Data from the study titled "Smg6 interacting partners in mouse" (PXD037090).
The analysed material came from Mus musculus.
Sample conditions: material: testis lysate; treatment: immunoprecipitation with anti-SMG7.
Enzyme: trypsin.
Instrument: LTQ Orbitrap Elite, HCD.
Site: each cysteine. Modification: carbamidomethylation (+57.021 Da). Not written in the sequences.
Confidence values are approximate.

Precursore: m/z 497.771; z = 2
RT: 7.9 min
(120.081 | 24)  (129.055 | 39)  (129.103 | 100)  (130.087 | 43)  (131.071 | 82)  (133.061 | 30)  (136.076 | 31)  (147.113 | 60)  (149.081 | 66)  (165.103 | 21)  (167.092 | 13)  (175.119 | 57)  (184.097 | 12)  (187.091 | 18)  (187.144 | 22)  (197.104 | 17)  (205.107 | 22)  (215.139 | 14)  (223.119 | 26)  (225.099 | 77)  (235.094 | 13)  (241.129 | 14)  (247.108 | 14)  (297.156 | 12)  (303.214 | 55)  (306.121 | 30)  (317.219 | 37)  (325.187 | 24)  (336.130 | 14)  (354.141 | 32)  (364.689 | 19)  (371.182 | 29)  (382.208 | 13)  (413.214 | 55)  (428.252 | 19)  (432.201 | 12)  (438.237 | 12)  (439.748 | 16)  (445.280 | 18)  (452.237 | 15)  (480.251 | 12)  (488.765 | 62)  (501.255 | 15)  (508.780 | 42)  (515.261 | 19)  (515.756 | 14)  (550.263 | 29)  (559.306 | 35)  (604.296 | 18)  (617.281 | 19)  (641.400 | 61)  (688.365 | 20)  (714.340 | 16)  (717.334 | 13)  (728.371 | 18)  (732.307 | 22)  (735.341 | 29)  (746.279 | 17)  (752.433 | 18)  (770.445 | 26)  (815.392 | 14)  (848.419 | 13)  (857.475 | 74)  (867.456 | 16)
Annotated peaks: 147.113 (y1), 317.219 (y3), 445.280 (y4), 641.400 (y6), 770.445 (y7), 857.475 (y8), 225.099 (b2), 354.141 (b3), 550.263 (b5), 735.341 (b7), 129.103 (y1-H2O), 130.087 (y1-NH3), 428.252 (y4-NH3), 752.433 (y7-H2O), 336.130 (b3-H2O), 717.334 (b7-H2O), 197.104 (a2), 488.765 (prec-H2O++), 325.187 (int. PVQ), 382.208 (int. PVQG)
Top hit: HSEPVQGLK (prob. 0.99)
Molecular formula: C43H71N13O14
Calculated mass: 993.5243 Da
Intensity explained: 41%
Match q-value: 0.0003
Source protein: Predicted gene, 57848 (Tsc22d4, Q3U1U6)
Residues: 494-502
Species: Mus musculus
Measured neutral mass: 993.527 Da
Order taken from the database: P4-V5